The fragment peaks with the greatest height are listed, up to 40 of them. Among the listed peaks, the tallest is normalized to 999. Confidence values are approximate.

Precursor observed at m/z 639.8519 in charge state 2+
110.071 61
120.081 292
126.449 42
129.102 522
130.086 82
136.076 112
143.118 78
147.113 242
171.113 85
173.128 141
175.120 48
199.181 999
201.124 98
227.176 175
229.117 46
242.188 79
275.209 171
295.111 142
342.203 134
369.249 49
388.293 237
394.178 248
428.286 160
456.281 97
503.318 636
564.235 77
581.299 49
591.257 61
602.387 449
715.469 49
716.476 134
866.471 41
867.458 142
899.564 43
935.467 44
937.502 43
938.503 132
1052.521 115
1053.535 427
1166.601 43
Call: LIDAC[Trioxidation]LVDLKK
Probability: 90%
Also possible: none in contention
Mass error: -0.7 ppm; Species: Sordaria macrospora
Peak labels: 129.10 y1-H2O; 130.09 y1-NH3; 147.11 y1; 199.18 a2; 201.12 internal ID-CO; 227.18 b2; 229.12 internal ID; 242.19 internal LK; 275.21 y2; 342.20 b3; 388.29 y3; 456.28 internal VDLK; 503.32 y4; 564.24 b5; 602.39 y5; 715.47 y6; 866.47 y7; 937.50 y8; 1052.52 y9

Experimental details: The specimen is from Sordaria macrospora. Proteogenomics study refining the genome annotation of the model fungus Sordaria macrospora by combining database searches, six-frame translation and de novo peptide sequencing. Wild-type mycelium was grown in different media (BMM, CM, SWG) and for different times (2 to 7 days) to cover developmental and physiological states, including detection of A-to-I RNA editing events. Proteins were cut into peptides with trypsin.